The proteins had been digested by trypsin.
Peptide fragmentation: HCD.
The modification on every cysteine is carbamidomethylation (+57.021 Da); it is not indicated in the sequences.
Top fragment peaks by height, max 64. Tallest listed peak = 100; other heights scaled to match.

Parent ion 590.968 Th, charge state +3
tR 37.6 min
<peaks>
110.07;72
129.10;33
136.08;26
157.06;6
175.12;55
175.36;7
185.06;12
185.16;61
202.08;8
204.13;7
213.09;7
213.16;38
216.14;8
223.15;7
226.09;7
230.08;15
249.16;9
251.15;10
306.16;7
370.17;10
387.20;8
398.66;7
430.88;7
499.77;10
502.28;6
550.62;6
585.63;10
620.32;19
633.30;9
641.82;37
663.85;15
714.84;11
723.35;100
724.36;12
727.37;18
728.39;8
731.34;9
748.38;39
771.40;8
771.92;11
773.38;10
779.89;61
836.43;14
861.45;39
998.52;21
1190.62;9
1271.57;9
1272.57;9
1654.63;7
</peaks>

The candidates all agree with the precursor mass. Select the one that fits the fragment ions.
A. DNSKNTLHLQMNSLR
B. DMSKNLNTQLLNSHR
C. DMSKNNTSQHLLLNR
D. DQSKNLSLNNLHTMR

Option A. Match counts for b and y ions: 12 for A, 1 for B, 1 for C and 7 for D.

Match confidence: 0.99
Assignments: 175.12 is y_1 | 620.32 is y_5 | 748.38 is y_6 | 861.45 is y_7 | 998.52 is y_8 | 499.77 is y_8 2+ | 663.85 is y_11 2+ | 771.40 is y_13 2+ | 230.08 is b_2 | 773.38 is b_7 | 387.20 is b_7 2+ | 641.82 is b_11 2+ | 731.34 is y_6-NH3 | 633.30 is b_11-NH3 2+ | 202.08 is a_2 | 216.14 is SK internal | 223.15 is LH-CO internal | 251.15 is LH internal | 110.07 is H immonium